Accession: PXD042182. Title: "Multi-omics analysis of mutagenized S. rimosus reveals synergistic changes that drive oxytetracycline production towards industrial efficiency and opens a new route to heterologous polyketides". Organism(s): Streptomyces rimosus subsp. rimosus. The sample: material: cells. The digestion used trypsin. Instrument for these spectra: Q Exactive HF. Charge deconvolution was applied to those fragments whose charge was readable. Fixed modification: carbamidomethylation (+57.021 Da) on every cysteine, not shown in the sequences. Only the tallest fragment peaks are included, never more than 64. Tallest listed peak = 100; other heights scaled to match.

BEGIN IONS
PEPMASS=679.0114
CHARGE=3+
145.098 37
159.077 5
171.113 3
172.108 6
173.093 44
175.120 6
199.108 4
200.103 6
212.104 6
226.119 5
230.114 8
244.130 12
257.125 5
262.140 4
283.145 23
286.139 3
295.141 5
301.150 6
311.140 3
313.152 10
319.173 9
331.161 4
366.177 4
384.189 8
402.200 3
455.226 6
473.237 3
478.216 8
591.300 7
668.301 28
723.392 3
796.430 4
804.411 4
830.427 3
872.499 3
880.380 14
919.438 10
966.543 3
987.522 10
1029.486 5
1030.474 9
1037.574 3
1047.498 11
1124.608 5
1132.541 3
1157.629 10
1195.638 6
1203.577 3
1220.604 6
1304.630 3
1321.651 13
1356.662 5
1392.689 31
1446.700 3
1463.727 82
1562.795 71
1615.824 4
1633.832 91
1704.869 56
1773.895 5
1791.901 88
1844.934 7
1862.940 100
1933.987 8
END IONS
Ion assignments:
175.12 y1
319.17 y3
668.30 y6
880.38 y8
1220.60 y11
1321.65 y12
1392.69 y13
1463.73 y14
1562.80 y15
1633.83 y16
1704.87 y17
1791.90 y18
1862.94 y19
1933.99 y20
173.09 b2
244.13 b3
331.16 b4
402.20 b5
473.24 b6
1773.90 b19
1132.54 y10-NH3
1203.58 y11-NH3
1304.63 y12-NH3
1446.70 y14-NH3
1615.82 y16-H2O
1844.93 y19-H2O
226.12 b3-H2O
313.15 b4-H2O
384.19 b5-H2O
455.23 b6-H2O
145.10 a2
159.08 int(AS)
171.11 int(AV)
212.10 int(AAS-H2O)
230.11 int(AAS)
301.15 int(AASA)
Interpretation: TAASAAVAATALRPDGYEGSR
Reliability: 99%
PTMs: none
Formula: C85H139N27O31
Error: -0.3 ppm
Explained intensity: 82%
Backbone bonds with an ion: 15 of 20
Protein's organism: Streptomyces rimosus
Measured neutral mass: 2034.012 Da
Order not fixed by the main ion series: A11-R13, P14-D15, G16-E18